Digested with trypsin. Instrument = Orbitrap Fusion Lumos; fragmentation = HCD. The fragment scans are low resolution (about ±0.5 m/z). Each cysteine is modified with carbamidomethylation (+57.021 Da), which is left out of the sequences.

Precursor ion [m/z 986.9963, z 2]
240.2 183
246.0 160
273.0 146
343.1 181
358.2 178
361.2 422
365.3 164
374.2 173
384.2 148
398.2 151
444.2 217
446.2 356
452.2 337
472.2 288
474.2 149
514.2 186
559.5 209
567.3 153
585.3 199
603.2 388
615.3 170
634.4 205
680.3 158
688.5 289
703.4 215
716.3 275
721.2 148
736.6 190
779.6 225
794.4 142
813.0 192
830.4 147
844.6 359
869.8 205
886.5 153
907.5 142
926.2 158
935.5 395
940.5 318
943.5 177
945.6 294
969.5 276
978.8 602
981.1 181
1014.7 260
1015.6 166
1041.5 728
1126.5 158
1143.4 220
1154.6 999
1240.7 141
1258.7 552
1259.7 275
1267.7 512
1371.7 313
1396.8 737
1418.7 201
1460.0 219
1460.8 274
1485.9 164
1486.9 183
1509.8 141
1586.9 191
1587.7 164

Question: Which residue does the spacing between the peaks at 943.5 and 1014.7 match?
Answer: Peak-to-peak difference 71.2; matches alanine (A), residue mass 71.0.

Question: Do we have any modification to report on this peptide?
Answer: No reportable modification.

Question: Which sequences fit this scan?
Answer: {"EKETNLDEAVEDLIAQR": "99%"}

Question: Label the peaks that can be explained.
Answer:
- y11, 1258.7
- y7, 844.6
- y12, 1371.7
- y11 iso1, 1259.7
- y9, 1014.7
- b5-NH3, 585.3
- y14, 1586.9
- b13, 1486.9
- b2-H2O, 240.2
- y8, 943.5
- y3, 374.2
- y9 iso1, 1015.6
- y13, 1485.9
- b7, 830.4
- b11-H2O or y11-H2O, 1240.7

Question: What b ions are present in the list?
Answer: b7 and b13.